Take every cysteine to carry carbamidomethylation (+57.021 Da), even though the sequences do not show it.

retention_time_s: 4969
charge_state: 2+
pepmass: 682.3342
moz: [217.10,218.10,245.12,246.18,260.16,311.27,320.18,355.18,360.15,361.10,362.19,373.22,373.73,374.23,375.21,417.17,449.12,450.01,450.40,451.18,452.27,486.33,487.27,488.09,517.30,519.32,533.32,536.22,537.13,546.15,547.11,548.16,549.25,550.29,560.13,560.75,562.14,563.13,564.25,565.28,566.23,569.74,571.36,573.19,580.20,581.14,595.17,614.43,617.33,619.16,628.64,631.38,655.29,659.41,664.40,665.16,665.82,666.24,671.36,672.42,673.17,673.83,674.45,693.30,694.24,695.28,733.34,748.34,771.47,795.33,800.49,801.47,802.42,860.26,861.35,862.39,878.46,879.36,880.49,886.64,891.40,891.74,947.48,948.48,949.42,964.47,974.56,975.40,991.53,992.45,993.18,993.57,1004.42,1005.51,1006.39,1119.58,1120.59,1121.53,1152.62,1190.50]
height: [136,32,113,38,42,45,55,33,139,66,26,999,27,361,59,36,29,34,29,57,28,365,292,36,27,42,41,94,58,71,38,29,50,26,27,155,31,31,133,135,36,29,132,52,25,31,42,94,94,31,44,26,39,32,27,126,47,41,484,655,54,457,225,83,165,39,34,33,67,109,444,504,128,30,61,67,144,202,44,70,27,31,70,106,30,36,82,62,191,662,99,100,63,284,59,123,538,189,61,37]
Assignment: MLDGFEGQLPTR - very high, 99%
Modifications: none | Monoisotopic mass: 1362.6602 Da | Mass error: -4.6 ppm | Share of listed intensity explained: 37% | Bond coverage: 8 of 11 | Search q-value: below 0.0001 | Neutral mass: 1362.654 Da | Stretches of unproven order: M1-L2, P10-R12
Ions assigned:
| m/z | ion |
|---|---|
| 217.10 | a2+ |
| 245.12 | b2+ |
| 355.18 | y3-H2O+ |
| 360.15 | b3+ |
| 373.22 | y3+ |
| 417.17 | b4+ |
| 486.33 | y4+ |
| 536.22 | a5+ |
| 546.15 | b5-H2O+ |
| 560.75 | y10++ |
| 564.25 | b5+ |
| 614.43 | y5+ |
| 671.36 | y6+ |
| 673.83 | parent-H2O++ |
| 693.30 | b6+ |
| 800.49 | y7+ |
| 861.35 | b8-NH3+ |
| 878.46 | b8+ |
| 947.48 | y8+ |
| 991.53 | b9+ |
| 1119.58 | y10+ |

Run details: Biological source: Prymnesium parvum. Recorded for this sample: strain: 12B1; material: lyophilized cell pellet; extract: tryptic peptides (urea/SDS lysate). Proteolysis: trypsin. Instrument = Orbitrap Fusion; fragmentation = CID. Fragment m/z values are accurate only to about 0.5.